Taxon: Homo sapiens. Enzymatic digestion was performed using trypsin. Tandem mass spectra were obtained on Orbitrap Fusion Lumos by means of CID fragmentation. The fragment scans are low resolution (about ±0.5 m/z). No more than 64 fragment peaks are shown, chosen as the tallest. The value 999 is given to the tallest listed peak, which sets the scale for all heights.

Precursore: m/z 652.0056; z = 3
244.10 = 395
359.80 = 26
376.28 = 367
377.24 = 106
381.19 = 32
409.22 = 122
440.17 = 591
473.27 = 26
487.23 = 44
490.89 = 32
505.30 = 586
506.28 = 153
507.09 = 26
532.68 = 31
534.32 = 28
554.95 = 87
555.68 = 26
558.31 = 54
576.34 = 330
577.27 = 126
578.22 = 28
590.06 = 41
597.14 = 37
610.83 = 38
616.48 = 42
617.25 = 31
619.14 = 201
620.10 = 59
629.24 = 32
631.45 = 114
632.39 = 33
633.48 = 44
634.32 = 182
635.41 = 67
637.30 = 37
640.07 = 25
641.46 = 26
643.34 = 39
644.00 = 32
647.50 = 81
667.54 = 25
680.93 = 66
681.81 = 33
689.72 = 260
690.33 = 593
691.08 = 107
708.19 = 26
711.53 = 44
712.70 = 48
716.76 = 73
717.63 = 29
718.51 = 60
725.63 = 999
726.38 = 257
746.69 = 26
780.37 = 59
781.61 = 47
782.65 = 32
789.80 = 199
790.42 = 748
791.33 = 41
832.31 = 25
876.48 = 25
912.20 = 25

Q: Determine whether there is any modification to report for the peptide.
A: Yes. Modification(s): carbamidomethylation on C3 and a TMT 6/10/11-plex tag on K15.

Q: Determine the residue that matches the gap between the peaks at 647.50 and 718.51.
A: Difference 71.01, in line with alanine (A) (residue mass 71.04).

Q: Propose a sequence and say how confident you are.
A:
- HLC(cam)QQLQAEQAAAEK(tmt): 0.99

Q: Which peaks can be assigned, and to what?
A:
y1+ 376.28
y1+ iso1 377.24
y2+ 505.30
y2+ iso1 506.28
b9++ 554.95
y3-H2O+ 558.31
y3+ 576.34
y3+ iso1 577.27
b10++ 619.14
y4+ 647.50
b12++ 690.33
y5+ 718.51
b13++ 725.63
b6+ 780.37
b14++ 789.80

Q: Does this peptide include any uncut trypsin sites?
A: None were missed.

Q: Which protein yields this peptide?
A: Nuclear mitotic apparatus protein 1 (NUMA1, Q14980), residues 1365 to 1379.

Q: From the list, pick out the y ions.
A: y1, y2, y3, y4 and y5.